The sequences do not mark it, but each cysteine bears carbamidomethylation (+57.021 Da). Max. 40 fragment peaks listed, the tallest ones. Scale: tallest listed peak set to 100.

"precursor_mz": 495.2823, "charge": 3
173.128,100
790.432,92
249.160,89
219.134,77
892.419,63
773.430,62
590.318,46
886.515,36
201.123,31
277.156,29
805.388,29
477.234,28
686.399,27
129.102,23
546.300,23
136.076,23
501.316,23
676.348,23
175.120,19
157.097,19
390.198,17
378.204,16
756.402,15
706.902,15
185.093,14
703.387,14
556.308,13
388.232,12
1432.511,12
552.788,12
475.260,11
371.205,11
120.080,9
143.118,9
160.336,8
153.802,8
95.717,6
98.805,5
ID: AGLNNKLSGQINVR
ID confidence: secure, 99%
Molecular formula: C62H110N22O20
Calculated monoisotopic mass: 1482.8267 Da
Intensity explained: 21%
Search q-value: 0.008
Order taken from the database: G2-K6, G9-Q10, N12-V13
Assigned peaks:
175.120,y1
388.232,y3
501.316,y4
686.399,y6
773.430,y7
886.515,y8
706.902,y13^2+
371.205,y3-17
756.402,y7-17
Probable second peptide in the scan: SLSIISGGEK [z=2] - b2 201.123, y4 390.198, y5 477.234, y6 590.318, y8 790.432

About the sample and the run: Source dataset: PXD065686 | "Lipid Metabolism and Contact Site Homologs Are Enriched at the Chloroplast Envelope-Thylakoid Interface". The sample was prepared from Lathyrus oleraceus. The sample: material: chloroplast membrane fraction; extract: sucrose gradient membrane fraction, in-gel tryptic digest. The sample was digested using trypsin. These spectra were measured on Orbitrap Eclipse.